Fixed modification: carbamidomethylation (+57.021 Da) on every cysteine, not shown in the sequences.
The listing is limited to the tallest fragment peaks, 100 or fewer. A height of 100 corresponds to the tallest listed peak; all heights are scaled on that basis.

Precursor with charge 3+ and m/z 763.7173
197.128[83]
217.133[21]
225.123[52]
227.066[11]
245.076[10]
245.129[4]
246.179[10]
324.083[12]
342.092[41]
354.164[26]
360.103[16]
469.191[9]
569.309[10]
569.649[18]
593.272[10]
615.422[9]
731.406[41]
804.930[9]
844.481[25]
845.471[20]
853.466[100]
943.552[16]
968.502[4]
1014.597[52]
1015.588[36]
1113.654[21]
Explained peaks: y_2 +VK = 246.179, y_6 = 615.422, y_8 +ND = 844.481, y_9 +V = 943.552, y_10 +A = 1014.597, y_11 +V = 1113.654, y_14^2+ +SNF = 731.406, y_15^2+ +F = 804.930, y_16^2+ +P = 853.466, y_18^2+ +DD = 968.502, b_2 +[Gln->pyro-Glu]-QL = 225.123, b_3 +E = 354.164, b_4 +D = 469.191, a_2 = 197.128, internal PF-CO = 217.133, internal ED-H2O = 227.066, internal ED = 245.076, internal PF = 245.129, internal EDD-H2O = 342.092, internal EDD = 360.103, internal PFSNF = 593.272
Peptide call: [Gln->pyro-Glu]-QLEDDPFSNFVAVNDKGAIVK
Confidence: confident
Other possibilities: -
Molecular formula: C103H157N25O34; Monoisotopic mass: 2288.1325 Da; Mass error: -1.1 ppm; Backbone bonds with an ion: 12 of 20; Protein match: 30S ribosomal protein S1 (rpsA, Q88M03); Location: 453-473; Organism: Pseudomonas putida

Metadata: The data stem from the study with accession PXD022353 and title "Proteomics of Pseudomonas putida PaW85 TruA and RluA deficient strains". Species sampled: Pseudomonas putida KT2440. The sample: strain: PaW85 (KT2440 isogenic); material: whole cells; genotype: wild type; medium: M9 glucose + casamino acids; time: mid-log phase. The protease here was trypsin. Instrument used: LTQ Orbitrap XL.